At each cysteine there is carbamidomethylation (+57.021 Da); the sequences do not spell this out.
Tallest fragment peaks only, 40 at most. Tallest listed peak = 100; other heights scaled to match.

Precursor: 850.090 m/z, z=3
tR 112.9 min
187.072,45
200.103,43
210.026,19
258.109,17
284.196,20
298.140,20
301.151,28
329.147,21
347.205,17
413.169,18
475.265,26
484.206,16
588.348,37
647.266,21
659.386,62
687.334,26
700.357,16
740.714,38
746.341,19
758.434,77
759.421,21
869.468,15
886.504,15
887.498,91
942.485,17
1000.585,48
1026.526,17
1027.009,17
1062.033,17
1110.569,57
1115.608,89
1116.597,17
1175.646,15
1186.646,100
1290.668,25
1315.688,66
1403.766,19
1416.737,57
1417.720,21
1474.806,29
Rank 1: AAGEPAEDAYVAIDAFAKPGTELNK (0.90)
PTMs: none; Molecular formula: C113H174N28O39
Annotated peaks:
187.072,45 (?)
200.103,43 (b3)
210.026,19 (?)
258.109,17 (internal-AGE)
284.196,20 (?)
298.140,20 (internal-EPA)
301.151,28 (a4)
329.147,21 (b4)
347.205,17 (?)
413.169,18 (internal-PAED)
475.265,26 (?)
484.206,16 (internal-PAEDA)
588.348,37 (?)
647.266,21 (?)
659.386,62 (?)
687.334,26 (?)
700.357,16 (?)
740.714,38 (?)
746.341,19 (?)
758.434,77 (?)
759.421,21 (?)
869.468,15 (y8-NH3)
886.504,15 (y8)
887.498,91 (?)
942.485,17 (?)
1000.585,48 (?)
1026.526,17 (y19++)
1027.009,17 (?)
1062.033,17 (y20++)
1110.569,57 (y21++)
1115.608,89 (?)
1116.597,17 (?)
1175.646,15 (y11)
1186.646,100 (?)
1290.668,25 (y12)
1315.688,66 (?)
1403.766,19 (y13)
1416.737,57 (?)
1417.720,21 (?)
1474.806,29 (y14)
Likely interfering peptide: VALTEADLEVALQTAR (2+, m/z 850.47): b3 284.196 | y3 347.205 | y4 475.265 | y5 588.348 | y6 659.386 | b7 700.357 | y8 887.498 | b9 942.485 | y9 1000.585 | y10 1115.608 | y11 1186.646 | y12 1315.688 | y13 1416.737

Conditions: Proteins were proteolysed with trypsin. Spectra were acquired on Q Exactive.